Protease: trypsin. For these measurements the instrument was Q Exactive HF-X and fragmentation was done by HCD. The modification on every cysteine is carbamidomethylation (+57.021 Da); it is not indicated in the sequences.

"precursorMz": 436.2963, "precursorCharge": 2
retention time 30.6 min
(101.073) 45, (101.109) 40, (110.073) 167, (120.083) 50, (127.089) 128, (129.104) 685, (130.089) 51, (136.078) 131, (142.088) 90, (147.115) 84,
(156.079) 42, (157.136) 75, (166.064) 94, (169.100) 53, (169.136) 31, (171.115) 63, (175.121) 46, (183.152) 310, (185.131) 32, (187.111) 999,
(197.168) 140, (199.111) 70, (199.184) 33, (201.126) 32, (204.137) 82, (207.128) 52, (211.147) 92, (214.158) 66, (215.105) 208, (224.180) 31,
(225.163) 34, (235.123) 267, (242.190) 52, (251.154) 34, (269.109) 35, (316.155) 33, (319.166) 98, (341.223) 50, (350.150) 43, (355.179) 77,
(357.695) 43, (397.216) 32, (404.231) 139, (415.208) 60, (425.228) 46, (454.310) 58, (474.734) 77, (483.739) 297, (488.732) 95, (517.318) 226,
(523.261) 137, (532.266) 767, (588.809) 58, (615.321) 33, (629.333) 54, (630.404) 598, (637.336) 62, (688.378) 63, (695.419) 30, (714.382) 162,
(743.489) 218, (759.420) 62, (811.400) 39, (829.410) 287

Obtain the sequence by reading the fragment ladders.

Precursor m/z = 436.2963, charge = 2+, neutral mass = 870.578 Da.

y fragments, read from the C-terminus, starting with one water and one proton (19.018):
y1 175.121: +156.103 = R
y 404.231: +229.110 = a gap that could be Q + T
y 517.318: +113.087 = L/I
y 630.404: +113.086 = L/I
y 743.489: +113.085 = L/I
Intact peptide (MH+) less the final y ion: 128.10 = K

Combined: KLLL<gap 229.110>R. These steps give only the mass of each gap. L is written for L/I.

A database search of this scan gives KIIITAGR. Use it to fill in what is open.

229.110 = TAG (calculated 229.106)
The whole peptide comes to 870.565 Da, against 870.578 measured.

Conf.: high, 99%
Annotation: 630.404 [y6], 517.318 [y5], 743.489 [y7], 404.231 [y4], 242.190 [b2], 175.121 [y1], 101.109 [a1], 225.163 [b2-NH3], 224.180 [b2-H2O]